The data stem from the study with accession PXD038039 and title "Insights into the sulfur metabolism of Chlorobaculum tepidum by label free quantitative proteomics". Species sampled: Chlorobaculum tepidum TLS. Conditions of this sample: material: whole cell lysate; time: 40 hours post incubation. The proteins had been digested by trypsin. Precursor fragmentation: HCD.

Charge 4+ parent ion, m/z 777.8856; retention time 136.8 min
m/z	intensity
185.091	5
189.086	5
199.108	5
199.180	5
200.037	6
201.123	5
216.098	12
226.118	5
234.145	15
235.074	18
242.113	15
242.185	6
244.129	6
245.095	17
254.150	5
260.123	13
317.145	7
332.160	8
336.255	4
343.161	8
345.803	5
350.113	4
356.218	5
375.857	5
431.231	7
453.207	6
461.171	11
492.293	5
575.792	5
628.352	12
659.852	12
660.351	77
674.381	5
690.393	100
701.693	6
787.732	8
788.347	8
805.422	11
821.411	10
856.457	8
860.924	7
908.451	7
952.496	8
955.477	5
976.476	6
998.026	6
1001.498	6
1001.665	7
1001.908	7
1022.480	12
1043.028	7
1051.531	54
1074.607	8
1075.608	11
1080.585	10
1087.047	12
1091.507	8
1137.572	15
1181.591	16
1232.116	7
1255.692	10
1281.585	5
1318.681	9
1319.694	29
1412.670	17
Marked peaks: 226.12 = PAG internal; 242.11 = b3-H2O; 260.12 = b3; 317.15 = SQT internal; 492.29 = y4; 690.39 = y6; 787.73 = y22 3+; 805.42 = y7; 821.41 = y23 3+; 860.92 = y15 2+; 952.50 = y8; 1043.03 = y19-NH3 2+; 1051.53 = y19 2+; 1080.59 = y9; 1087.05 = y20 2+; 1137.57 = y21 2+
Assignment: TASQTSATSTAPAGRPNGWADKFDPTGFLR
How sure: 0.90
Modified residues: none
Calculated mass: 3107.5061 Da
Matched intensity: 37%
Neutral mass: 3107.513 Da